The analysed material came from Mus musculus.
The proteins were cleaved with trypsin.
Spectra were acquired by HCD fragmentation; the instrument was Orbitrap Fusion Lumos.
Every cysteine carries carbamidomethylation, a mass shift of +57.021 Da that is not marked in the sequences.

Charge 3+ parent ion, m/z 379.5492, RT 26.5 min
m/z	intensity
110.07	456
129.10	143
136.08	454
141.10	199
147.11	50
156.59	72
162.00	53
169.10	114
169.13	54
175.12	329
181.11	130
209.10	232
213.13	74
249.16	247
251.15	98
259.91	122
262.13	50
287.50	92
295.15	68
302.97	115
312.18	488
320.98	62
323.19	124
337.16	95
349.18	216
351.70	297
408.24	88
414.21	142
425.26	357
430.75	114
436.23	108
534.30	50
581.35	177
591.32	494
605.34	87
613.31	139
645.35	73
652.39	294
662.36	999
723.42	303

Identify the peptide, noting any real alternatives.
YIHAAGVIHR - secure, 99%

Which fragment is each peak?
175.12 is y1, 312.18 is y2, 156.59 is y2++, 425.26 is y3, 213.13 is y3++, 581.35 is y5, 652.39 is y6, 723.42 is y7, 430.75 is y8++, 287.50 is y8+++, 414.21 is b3, 613.31 is b6, 295.15 is y2-NH3, 408.24 is y3-NH3, 249.16 is a2, 181.11 is int HA-CO, 209.10 is int HA, 251.15 is int IH, 337.16 is int HAAG, 110.07 is Imm-H, 136.08 is Imm-Y